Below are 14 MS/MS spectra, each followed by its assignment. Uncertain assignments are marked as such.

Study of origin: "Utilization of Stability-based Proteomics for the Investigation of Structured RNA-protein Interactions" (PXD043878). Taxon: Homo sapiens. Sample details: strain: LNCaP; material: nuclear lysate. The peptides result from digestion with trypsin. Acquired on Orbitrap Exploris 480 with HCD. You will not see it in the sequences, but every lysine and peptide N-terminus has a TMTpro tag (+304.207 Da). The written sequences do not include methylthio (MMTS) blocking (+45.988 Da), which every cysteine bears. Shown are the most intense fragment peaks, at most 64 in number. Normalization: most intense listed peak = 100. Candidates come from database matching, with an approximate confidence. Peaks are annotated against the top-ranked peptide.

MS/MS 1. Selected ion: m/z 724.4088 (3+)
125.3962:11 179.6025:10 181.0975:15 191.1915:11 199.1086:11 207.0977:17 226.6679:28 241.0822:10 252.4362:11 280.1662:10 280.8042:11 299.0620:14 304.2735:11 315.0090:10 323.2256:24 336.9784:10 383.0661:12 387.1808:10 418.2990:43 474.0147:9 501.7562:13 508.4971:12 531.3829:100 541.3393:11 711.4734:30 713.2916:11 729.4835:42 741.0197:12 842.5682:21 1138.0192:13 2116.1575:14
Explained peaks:
ion	m/z
y2 +TS	207.0977
b1 +I	418.2990
b2 +I	531.3829
b4 +PT	729.4835
b5 +L	842.5682
b4-H2O	711.4734
int. PT-H2O	181.0975
int. PT	199.1086
Rank 1: IIPTLEEGLQLPSPTATS
How sure: 90%
Lower-ranked matches: none close

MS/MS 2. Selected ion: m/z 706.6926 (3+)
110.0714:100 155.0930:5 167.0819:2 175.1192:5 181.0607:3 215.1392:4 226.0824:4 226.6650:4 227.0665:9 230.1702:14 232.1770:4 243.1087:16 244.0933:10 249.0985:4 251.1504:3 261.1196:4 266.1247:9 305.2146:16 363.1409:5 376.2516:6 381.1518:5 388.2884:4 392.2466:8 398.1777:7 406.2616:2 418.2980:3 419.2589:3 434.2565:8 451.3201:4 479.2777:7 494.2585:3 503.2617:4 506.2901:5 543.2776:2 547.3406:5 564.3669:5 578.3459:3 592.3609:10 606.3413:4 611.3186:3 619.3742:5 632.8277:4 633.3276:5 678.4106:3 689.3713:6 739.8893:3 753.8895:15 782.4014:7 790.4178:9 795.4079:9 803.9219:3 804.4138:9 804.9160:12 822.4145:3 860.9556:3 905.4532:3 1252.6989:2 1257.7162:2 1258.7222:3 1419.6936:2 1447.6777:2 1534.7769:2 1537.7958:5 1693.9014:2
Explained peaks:
ion	m/z
y2 +QN	261.1196
y3 +H	398.1777
b1 +A	376.2516
b3 +TT	578.3459
b5 +ED	822.4145
b9++	632.8277
b10++ +L	689.3713
b11++ +E	753.8895
b12++ +T	804.4138
b13++ +L	860.9556
y2-H2O	243.1087
y2-NH3	244.0933
y3-NH3	381.1518
b12-H2O++	795.4079
int. TL	215.1392
int. LH	251.1504
int. HQ	266.1247
Imm-H	110.0714
tag ion	305.2146
b9++ iso1	633.3276
b12++ iso1	804.9160
Rank 1: ATTEDRNTALETLHQN
How sure: 99%
Lower-ranked matches: none close

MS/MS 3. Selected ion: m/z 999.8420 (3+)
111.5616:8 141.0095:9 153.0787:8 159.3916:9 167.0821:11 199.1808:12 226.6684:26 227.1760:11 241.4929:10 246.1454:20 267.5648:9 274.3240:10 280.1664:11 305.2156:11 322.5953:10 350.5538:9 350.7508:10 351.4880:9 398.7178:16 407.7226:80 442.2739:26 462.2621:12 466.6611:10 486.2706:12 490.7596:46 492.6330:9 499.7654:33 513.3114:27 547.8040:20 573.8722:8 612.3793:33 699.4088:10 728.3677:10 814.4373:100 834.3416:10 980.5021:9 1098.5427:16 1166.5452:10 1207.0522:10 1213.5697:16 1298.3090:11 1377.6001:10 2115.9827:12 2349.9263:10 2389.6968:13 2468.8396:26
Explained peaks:
ion	m/z
y2 +IN	246.1454
b1 +H	442.2739
b2 +A	513.3114
b3 +V	612.3793
b4 +S	699.4088
b5 +D	814.4373
b5++	407.7226
b7++ +PS	499.7654
y9-H2O	1098.5427
y10-NH3	1213.5697
b5-H2O++	398.7178
b7-H2O++	490.7596
int. IL-CO	199.1808
int. IL	227.1760
tag ion	305.2156
Rank 1: HAVSDPSILDSLDLNEDEREVLIN
How sure: 90%
Lower-ranked matches: none close

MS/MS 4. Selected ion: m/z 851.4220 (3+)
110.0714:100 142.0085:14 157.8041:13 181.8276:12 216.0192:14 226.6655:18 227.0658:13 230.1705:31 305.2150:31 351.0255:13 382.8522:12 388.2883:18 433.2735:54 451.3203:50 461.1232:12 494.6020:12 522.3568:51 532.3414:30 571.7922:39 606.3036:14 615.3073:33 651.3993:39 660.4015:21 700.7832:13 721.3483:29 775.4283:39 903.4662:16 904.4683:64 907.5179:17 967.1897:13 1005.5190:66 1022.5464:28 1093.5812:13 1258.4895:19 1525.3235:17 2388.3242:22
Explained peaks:
ion	m/z
y1 +K	451.3203
y2 +A	522.3568
y3 +E	651.3993
y5 +QQ	907.5179
y6 +D	1022.5464
y7 +A	1093.5812
b1 +Q	433.2735
b2 +V	532.3414
b3 +Q	660.4015
b4 +D	775.4283
b5 +E	904.4683
b6 +T	1005.5190
b7++ +H	571.7922
b8++ +S	615.3073
b8-H2O++	606.3036
b10-H2O++	721.3483
Imm-H	110.0714
tag ion	305.2150
Rank 1: QVQDETHSETADQQEAK
How sure: 99%
Lower-ranked matches: none close

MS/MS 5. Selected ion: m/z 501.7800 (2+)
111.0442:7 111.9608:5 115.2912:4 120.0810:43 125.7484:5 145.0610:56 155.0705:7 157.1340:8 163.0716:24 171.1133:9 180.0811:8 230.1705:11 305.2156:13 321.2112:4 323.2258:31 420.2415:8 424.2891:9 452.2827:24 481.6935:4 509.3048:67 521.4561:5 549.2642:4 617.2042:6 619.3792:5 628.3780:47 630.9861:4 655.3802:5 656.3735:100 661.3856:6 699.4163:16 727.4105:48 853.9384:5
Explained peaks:
ion	m/z
y2 +GS	163.0716
b1 +F	452.2827
b2 +G	509.3048
b3 +F	656.3735
b4 +A	727.4105
y2-H2O	145.0610
a1	424.2891
a3	628.3780
a4	699.4163
int. IG	171.1133
Imm-F	120.0810
tag ion	305.2156
Rank 1: FGFAIGS
How sure: 95%
Lower-ranked matches: none close

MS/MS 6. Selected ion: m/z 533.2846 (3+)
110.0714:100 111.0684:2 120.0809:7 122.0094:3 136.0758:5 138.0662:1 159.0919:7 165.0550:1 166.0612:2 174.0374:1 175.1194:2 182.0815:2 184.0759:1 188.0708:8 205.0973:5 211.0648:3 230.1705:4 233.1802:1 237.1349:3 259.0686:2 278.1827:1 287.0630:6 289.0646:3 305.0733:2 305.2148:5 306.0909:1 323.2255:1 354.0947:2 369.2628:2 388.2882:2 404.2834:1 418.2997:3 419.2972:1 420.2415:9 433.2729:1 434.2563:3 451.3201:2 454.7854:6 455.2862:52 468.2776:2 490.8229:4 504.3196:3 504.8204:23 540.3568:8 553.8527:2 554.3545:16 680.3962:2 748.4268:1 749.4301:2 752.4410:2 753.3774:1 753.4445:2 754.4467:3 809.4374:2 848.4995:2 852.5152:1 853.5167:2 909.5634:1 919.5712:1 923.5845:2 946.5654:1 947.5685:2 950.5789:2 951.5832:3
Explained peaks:
ion	m/z
y1 +W	205.0973
y2 +C	354.0947
b1++ +K	369.2628
b3 +GD	909.5634
b3++	455.2862
b4++ +V	504.8204
b5++ +V	554.3545
int. VH	237.1349
int. HC-CO	259.0686
int. HC	287.0630
Imm-H	110.0714
Imm-W	159.0919
tag ion	305.2148
Rank 1: KGDVVHCW
How sure: 98%
Lower-ranked matches: none close

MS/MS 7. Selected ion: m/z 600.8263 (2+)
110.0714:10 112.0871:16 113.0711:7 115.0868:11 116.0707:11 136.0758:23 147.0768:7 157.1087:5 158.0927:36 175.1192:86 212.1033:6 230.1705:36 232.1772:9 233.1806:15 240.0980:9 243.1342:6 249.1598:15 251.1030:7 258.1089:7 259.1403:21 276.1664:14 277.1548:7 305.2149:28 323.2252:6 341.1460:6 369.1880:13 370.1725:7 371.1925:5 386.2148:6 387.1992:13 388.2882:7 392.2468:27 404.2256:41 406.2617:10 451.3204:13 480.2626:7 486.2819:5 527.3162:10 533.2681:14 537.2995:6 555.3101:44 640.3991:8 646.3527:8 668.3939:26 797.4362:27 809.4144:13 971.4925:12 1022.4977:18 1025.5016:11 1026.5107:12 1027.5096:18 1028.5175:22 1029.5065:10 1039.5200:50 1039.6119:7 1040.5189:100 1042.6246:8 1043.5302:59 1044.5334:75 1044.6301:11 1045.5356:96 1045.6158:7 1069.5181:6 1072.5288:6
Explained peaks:
ion	m/z
y1 +R	175.1192
y2 +T	276.1664
y3 +Q	404.2256
y4 +E	533.2681
y5 +I	646.3527
y6 +Y	809.4144
b1 +S	392.2468
b2 +Y	555.3101
b3 +I	668.3939
b4 +E	797.4362
y1-H2O	157.1087
y1-NH3	158.0927
y2-NH3	259.1403
y3-H2O	386.2148
y3-NH3	387.1992
b2-H2O	537.2995
a2	527.3162
a3	640.3991
int. IEQ	371.1925
Imm-R-NH3	112.0871
Imm-Y	136.0758
tag ion	305.2149
Rank 1: SYIEQTR
How sure: 99%
Lower-ranked matches: none close

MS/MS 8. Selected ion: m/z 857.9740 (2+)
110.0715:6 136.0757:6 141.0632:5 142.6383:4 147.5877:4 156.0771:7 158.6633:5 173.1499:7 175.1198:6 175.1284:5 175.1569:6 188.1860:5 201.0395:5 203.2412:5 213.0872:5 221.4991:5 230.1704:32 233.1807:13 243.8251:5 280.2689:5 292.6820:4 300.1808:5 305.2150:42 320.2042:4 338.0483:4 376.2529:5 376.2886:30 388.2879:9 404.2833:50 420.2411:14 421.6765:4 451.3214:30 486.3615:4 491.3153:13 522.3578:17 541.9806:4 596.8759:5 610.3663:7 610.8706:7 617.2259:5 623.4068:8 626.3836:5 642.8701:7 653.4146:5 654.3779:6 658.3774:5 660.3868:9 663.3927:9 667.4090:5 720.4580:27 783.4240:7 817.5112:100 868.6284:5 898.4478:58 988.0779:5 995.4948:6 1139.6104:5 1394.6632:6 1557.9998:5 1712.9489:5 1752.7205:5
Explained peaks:
ion	m/z
y1 +K	451.3214
y2 +A	522.3578
y3 +T	623.4068
y4 +P	720.4580
y5 +P	817.5112
b1 +V	404.2833
b2 +S	491.3153
b3 +Y	654.3779
b4 +E	783.4240
b5 +D	898.4478
b6 +P	995.4948
a1	376.2886
a3	626.3836
int. DP	213.0872
Imm-Y	136.0757
tag ion	305.2150
Rank 1: VSYEDPPTAK
How sure: 99%
Lower-ranked matches: none close

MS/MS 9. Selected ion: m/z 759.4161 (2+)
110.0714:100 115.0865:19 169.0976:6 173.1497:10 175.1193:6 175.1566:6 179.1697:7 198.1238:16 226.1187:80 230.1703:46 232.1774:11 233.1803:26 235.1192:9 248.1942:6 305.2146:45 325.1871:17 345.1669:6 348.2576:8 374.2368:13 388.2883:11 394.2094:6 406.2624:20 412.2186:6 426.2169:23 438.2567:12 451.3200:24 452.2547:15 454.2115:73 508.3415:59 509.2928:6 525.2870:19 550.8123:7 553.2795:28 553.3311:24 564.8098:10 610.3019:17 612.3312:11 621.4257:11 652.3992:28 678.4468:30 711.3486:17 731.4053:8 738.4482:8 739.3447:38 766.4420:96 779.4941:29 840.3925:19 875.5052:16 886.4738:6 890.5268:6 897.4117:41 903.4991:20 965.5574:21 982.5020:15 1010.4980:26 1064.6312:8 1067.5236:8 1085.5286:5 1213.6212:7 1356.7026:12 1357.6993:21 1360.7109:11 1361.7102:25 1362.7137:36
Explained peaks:
ion	m/z
y1 +K	451.3200
y2 +G	508.3415
y3 +I	621.4257
y4 +G	678.4468
y5 +T	779.4941
y7 +GE	965.5574
y8 +V	1064.6312
b1 +C	454.2115
b2 +V	553.2795
b3 +G	610.3019
b4 +E	739.3447
b5 +T	840.3925
b6 +G	897.4117
b7 +I	1010.4980
b8 +G	1067.5236
y6-H2O	890.5268
a1	426.2169
a2	525.2870
a4	711.3486
a7	982.5020
tag ion	305.2146
Rank 1: CVGETGIGK
How sure: 75%
Lower-ranked matches: CVGETGLGK [25%]

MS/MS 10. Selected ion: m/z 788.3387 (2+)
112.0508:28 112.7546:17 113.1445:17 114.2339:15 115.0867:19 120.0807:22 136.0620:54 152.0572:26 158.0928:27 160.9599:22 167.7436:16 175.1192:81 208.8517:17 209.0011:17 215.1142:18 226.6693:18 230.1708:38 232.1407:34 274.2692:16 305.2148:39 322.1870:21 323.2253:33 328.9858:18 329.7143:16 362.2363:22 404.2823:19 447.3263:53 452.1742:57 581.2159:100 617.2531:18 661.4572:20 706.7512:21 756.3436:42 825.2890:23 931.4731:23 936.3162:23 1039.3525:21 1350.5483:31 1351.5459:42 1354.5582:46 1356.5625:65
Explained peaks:
ion	m/z
y1 +R	175.1192
y2 +G	232.1407
y4 +AC	452.1742
y5 +E	581.2159
y7 +ED	825.2890
b1 +G	362.2363
y1-NH3	158.0928
y2-NH3	215.1142
y8-H2O	936.3162
b6-CH4SO	931.4731
a2	447.3263
precursor-CH4SO++	756.3436
tag ion	305.2148
Rank 1: GIM(ox)EEDEACGR
How sure: 99%
Lower-ranked matches: none close

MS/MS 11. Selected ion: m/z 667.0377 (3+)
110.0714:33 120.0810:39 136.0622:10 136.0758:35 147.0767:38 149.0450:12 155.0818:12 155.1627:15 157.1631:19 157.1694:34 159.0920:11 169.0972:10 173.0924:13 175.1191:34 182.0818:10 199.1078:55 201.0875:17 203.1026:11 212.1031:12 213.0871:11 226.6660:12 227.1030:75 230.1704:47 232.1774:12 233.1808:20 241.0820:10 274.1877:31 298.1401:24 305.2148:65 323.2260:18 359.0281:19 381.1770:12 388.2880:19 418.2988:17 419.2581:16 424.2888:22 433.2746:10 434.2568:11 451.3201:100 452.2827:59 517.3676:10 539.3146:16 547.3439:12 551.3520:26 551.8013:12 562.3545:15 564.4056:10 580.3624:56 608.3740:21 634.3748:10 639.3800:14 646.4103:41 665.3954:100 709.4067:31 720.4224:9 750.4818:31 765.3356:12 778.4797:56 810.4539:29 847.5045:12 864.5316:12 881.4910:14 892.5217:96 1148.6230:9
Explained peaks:
ion	m/z
y1 +K	451.3201
y2 +E	580.3624
y3 +E	709.4067
y4 +T	810.4539
y5 +A	881.4910
b1 +F	452.2827
b2 +V	551.3520
b3 +G	608.3740
b4 +G	665.3954
b5 +L	778.4797
b6 +N	892.5217
y2-H2O	562.3545
a1	424.2888
a5	750.4818
a6	864.5316
int. PEA	298.1401
Imm-F	120.0810
tag ion	305.2148
Rank 1: FVGGLNPEATEEK
How sure: 99%
Lower-ranked matches: none close

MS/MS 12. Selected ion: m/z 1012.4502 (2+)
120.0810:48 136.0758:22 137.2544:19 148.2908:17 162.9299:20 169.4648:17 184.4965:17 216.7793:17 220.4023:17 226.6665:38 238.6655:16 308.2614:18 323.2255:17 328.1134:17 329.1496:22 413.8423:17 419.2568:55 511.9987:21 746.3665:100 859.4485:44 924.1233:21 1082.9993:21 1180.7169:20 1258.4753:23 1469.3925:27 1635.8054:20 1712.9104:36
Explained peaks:
ion	m/z
y2 +FY	329.1496
b1 +N	419.2568
b4 +PDD	746.3665
b5 +I	859.4485
int. PDD	328.1134
Imm-F	120.0810
Imm-Y	136.0758
Rank 1: NPDDITQEEYGEFY
How sure: 80%
Lower-ranked matches: none close

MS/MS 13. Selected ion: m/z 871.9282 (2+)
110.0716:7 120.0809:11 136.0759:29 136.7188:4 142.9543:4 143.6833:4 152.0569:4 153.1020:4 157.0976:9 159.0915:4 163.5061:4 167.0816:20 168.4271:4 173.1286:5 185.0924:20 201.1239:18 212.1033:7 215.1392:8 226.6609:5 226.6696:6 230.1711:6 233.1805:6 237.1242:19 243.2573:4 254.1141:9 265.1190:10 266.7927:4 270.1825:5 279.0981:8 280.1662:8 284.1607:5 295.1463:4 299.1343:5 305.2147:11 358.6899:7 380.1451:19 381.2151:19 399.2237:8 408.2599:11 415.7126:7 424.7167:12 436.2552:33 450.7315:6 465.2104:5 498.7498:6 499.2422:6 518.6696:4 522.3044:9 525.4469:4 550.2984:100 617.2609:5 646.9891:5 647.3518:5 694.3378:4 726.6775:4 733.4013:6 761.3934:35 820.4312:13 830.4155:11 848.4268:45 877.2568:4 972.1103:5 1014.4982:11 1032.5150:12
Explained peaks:
ion	m/z
b1 +M	436.2552
b2 +N	550.2984
b3 +P	647.3518
b4 +N	761.3934
b5 +S	848.4268
b7 +PS	1032.5150
y2-H2O	201.1239
b5-H2O	830.4155
b7-H2O	1014.4982
a1	408.2599
a2	522.3044
a4	733.4013
a5	820.4312
int. SP-CO	157.0976
int. SP-H2O	167.0816
int. SP	185.0924
int. NP	212.1033
int. IT	215.1392
int. TY-CO	237.1242
int. TY	265.1190
int. YD	279.0981
int. PNS	299.1343
int. TYD	380.1451
int. PSIT	399.2237
Imm-Y	136.0759
tag ion	305.2147
Rank 1: MNPNSPSITYDIS
How sure: 99%
Lower-ranked matches: none close

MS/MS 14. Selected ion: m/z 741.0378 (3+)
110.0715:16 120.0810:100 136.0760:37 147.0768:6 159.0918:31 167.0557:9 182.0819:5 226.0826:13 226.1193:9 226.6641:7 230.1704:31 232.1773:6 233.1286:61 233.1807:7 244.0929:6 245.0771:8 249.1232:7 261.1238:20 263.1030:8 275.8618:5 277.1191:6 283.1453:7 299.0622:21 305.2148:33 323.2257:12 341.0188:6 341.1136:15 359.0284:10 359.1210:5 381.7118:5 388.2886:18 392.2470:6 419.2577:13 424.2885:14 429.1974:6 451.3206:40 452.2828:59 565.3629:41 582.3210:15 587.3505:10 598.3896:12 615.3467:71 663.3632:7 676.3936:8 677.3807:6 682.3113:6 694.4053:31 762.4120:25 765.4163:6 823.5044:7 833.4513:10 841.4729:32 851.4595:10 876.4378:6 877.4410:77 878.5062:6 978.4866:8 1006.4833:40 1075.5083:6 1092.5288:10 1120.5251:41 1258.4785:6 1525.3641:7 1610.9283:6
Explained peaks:
ion	m/z
y1 +K	451.3206
y2 +N	565.3629
y3 +E	694.4053
y4 +F	841.4729
b1 +F	452.2828
b2 +Y	615.3467
b3 +F	762.4120
b4 +D	877.4410
b5 +E	1006.4833
b6 +N	1120.5251
y3-H2O	676.3936
y3-NH3	677.3807
a1	424.2885
a2	587.3505
a5	978.4866
a6	1092.5288
int. EN-H2O	226.0826
int. PY-CO	233.1286
int. EN	244.0929
int. DE	245.0771
int. FE-CO	249.1232
int. PY	261.1238
int. FD	263.1030
int. FE	277.1191
int. DEN	359.1210
Imm-F	120.0810
Imm-Y	136.0760
tag ion	305.2148
Rank 1: FYFDENPYFENK
How sure: 99%
Lower-ranked matches: none close